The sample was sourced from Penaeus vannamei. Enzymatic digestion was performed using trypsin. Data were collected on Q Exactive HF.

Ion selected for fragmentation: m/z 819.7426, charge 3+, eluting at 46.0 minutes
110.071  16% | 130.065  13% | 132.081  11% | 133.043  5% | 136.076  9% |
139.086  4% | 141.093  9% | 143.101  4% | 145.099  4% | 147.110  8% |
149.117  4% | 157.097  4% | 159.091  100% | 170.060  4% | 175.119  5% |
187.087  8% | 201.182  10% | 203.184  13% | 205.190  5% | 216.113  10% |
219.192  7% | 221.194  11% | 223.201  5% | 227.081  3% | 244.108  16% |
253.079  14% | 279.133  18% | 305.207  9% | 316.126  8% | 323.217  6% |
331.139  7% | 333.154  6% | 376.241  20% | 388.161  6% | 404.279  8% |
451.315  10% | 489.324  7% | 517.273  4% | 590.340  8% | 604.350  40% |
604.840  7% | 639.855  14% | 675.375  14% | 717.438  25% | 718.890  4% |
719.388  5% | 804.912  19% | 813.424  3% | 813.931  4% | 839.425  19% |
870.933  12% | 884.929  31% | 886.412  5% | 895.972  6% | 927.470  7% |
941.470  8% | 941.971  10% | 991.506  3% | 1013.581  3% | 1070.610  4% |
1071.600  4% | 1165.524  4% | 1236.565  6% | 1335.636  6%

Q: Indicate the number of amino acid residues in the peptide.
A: Residue count: 22.

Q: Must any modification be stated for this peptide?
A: Yes, as follows: an iTRAQ 8-plex tag on the N-terminus and carbamidomethylation on C15.

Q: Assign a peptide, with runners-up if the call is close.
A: [iTRAQ8plex]-AIDIPAQGHAASGDC[Carbamidomethyl]IVSGWGA [confident]

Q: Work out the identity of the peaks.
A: 333.154 -> y3 | 717.438 -> b4 | 1013.581 -> b7 | 1070.610 -> b8 | 639.855 -> b10++ | 675.375 -> b11++ | 718.890 -> b12++ | 804.912 -> b14++ | 884.929 -> b15++ | 941.470 -> b16++ | 216.113 -> internal GW-CO | 244.108 -> internal GW | 331.139 -> internal SGW | 388.161 -> internal SGWG | 110.071 -> imm(H) | 133.043 -> imm(C(cam)) | 159.091 -> imm(W) | 719.388 -> b12++ iso1 | 941.971 -> b16++ iso1

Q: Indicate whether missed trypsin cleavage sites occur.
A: It has none.

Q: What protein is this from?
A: Trypsinogen 2 (C7M84_012950, A0A3R7M136), residues 147 to 168; it is shared, with other genes numbering 4.

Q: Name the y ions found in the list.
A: y3.

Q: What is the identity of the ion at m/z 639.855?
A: The peak at m/z 639.855 is the ion b10++, which here means the first 10 residues (AIDIPAQGHA), charge 2+.